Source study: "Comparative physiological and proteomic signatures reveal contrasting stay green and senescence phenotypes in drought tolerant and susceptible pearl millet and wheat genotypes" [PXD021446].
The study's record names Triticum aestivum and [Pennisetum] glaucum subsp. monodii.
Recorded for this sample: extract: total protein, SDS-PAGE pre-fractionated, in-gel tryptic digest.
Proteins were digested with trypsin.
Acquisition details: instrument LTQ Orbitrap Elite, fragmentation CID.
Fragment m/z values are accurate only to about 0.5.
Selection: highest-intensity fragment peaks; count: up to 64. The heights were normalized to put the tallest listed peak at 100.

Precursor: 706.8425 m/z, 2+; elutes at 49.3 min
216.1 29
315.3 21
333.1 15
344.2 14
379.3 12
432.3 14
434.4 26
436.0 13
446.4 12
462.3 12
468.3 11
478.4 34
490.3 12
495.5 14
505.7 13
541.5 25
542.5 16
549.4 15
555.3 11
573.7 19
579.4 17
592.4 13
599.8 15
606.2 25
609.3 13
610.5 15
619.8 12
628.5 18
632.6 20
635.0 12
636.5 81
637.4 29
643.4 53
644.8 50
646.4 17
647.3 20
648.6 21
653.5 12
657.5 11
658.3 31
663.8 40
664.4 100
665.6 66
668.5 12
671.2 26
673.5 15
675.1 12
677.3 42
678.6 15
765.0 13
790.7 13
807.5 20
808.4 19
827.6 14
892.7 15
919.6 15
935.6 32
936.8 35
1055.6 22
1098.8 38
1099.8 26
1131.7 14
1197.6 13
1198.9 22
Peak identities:
y3+ +SAR: 333.1
y4+ +T: 434.4
y5+ +D: 549.4
y6+ +S: 636.5
y7+ +K[Carbamyl]: 807.5
y8+ +Q: 935.6
y8++: 468.3
y9+ +Y: 1098.8
y10+ +V: 1197.6
y11++ +Q: 663.8
b2+ +SQ: 216.1
b3+ +V: 315.3
b4+ +Y: 478.4
y6+ M+1: 637.4
y9+ M+1: 1099.8
ID: SQVYQK[Carbamyl]SDTSAR, probability 0.90
PTMs: carbamylation on K6; Formula: C57H93N19O23; Calculated mass: 1411.6692 Da; Precursor mass error: +0.9 ppm; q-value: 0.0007; Order not fixed by the main ion series: S10-R12